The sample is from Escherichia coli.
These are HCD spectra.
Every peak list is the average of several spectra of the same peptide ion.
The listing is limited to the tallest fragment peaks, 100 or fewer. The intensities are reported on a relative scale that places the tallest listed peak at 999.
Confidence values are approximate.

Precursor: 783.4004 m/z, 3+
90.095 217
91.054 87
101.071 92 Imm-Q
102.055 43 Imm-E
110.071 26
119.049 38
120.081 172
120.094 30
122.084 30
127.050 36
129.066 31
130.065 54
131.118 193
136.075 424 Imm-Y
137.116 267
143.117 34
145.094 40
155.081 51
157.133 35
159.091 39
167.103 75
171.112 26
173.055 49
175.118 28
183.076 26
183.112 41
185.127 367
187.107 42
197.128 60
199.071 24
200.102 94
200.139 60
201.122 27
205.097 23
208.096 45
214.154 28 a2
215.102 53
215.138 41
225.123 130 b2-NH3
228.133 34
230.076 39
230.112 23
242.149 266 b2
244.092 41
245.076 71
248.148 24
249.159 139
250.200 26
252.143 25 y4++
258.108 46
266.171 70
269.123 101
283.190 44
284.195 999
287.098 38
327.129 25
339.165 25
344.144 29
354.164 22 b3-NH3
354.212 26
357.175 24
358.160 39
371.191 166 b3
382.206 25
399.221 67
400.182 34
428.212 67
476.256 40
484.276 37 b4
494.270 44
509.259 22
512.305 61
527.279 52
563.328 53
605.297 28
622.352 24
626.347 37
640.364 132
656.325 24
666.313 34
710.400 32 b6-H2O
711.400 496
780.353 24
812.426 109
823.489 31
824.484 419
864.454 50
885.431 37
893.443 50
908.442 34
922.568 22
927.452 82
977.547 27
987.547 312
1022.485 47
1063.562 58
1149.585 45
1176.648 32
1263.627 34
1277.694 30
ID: LQELK(deam)DELGDNLYIAQ(deam)LDVR(cit) (confidence 25%) / LQELK(deam)DELGDN(deam)LYIAQLDVR(cit) (confidence 20%) / LQELK(deam)DELGDN(deam)LYIAQ(deam)LDVR (confidence 15%) / something unlisted (confidence 40%)